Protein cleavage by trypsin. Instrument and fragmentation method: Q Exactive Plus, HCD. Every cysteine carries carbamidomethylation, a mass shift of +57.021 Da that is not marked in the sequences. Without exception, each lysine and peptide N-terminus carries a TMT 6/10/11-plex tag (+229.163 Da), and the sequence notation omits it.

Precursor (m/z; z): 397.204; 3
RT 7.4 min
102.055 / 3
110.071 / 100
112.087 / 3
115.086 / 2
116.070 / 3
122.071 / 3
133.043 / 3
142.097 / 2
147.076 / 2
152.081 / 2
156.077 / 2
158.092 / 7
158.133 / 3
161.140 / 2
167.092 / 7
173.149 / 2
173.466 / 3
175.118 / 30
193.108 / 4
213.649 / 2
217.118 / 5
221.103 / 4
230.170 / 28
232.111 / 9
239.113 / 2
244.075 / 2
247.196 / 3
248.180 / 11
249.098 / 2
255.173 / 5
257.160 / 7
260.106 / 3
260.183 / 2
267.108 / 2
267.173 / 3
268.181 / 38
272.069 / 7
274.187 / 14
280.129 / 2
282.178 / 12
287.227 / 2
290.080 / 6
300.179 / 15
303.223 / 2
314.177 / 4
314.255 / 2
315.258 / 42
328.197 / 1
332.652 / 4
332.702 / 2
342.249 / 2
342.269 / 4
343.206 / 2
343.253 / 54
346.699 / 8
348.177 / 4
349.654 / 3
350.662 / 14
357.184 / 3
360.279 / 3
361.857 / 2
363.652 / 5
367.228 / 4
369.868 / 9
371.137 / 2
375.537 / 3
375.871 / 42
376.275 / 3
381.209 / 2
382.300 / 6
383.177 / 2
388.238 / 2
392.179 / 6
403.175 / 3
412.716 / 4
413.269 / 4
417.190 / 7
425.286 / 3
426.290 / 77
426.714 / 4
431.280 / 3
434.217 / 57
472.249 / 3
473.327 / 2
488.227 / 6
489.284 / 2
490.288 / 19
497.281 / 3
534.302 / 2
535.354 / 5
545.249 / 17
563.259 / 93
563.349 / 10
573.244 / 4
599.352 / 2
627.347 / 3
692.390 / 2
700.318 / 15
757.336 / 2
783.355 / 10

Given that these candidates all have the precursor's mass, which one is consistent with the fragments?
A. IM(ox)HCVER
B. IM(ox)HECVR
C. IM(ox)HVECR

B; IM(ox)HECVR. Count the b and y ions that match: 8 for A, 10 for B and 8 for C.

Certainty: 0.99
Annotated peaks: 175.118 -> y1, 274.187 -> y2, 434.217 -> y3, 563.259 -> y4, 700.318 -> y5, 350.662 -> y5^2, 343.253 -> b1, 490.288 -> b2, 627.347 -> b3, 314.177 -> b3^2, 158.092 -> y1-17, 257.160 -> y2-17, 417.190 -> y3-17, 545.249 -> y4-18, 783.355 -> y6-64, 426.290 -> b2-64, 563.349 -> b3-64, 692.390 -> b4-64, 315.258 -> a1, 599.352 -> a3, 375.871 -> precursor-64^3, 232.111 -> CV-28 internal, 239.113 -> HE-28 internal, 249.098 -> HE-18 internal, 260.106 -> CV internal, 267.108 -> HE internal, 272.069 -> EC-18 internal, 290.080 -> EC internal, 102.055 -> immonium E, 110.071 -> immonium H, 112.087 -> immonium R-17, 133.043 -> immonium C(cam), 230.170 -> cleaved tag